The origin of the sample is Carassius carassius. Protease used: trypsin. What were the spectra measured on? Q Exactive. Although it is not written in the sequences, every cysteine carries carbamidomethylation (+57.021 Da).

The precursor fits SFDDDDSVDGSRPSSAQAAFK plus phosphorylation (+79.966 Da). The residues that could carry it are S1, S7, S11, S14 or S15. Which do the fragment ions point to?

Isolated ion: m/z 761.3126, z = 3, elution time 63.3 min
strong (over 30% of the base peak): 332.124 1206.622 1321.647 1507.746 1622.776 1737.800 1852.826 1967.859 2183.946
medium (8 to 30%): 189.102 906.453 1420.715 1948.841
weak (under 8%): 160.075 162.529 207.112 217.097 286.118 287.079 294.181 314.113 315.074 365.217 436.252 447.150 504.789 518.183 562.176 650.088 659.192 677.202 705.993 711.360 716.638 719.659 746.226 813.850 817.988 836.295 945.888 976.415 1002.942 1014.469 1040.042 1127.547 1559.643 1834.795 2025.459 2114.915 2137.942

Answer: S1 (S[Phospho]FDDDDSVDGSRPSSAQAAFK). y15 at 1507.746, y18 at 1852.826 and y19 at 1967.859 can be explained by S1 but not by S7. The modification must be on S1, not on S11, to fit y15 at 1507.746, y18 at 1852.826 and y19 at 1967.859. Supporting ion data: y15 at 1507.746, y18 at 1852.826 and y19 at 1967.859. Fit: S1, not S14.

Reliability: 99%
Peak annotations:
217.10 b2-H3PO4
287.08 a2
294.18 y2
315.07 b2
332.12 b3-H3PO4
365.22 y3
436.25 y4
447.15 b4-H3PO4
562.18 b5-H3PO4
677.20 b6-H3PO4
945.89 b19-H3PO4 2+
1206.62 y12
1321.65 y13
1420.72 y14
1507.75 y15
1622.78 y16
1737.80 y17
1834.80 y18-H2O
1852.83 y18
1967.86 y19
2114.92 y20